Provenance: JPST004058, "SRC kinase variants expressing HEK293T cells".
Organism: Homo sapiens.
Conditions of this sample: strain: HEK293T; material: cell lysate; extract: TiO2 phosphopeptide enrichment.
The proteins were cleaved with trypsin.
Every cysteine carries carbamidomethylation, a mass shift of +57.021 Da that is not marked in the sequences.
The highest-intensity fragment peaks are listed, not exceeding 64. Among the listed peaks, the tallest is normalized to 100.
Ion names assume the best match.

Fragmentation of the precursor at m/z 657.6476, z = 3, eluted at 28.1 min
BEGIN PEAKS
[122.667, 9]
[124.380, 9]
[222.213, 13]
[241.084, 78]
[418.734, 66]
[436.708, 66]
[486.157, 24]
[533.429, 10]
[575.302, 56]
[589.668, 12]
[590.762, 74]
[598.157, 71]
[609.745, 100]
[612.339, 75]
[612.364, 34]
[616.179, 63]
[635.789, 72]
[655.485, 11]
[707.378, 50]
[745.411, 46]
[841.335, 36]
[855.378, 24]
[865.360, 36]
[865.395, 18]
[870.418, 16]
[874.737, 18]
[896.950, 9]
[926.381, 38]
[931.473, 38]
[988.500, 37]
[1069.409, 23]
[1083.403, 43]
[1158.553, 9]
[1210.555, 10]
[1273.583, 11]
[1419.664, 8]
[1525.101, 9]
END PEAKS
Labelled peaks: 575.30 (y5), 745.41 (y7), 931.47 (y9), 988.50 (y10), 612.34 (b5), 855.38 (b6)
Assignment: VRIDQY[Phospho]QGADAVGLEEK, fairly confident, 90%
PTMs: phosphorylation on Y6
Monoisotopic mass: 1969.9146 Da
Intensity explained: 21%
Backbone bonds with an ion: 6 of 16
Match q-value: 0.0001
Organism: Homo sapiens
Precursor neutral mass: 1969.921 Da
Stretches of unproven order: V1-Q5, A9-D10, A11-V12, G13-K17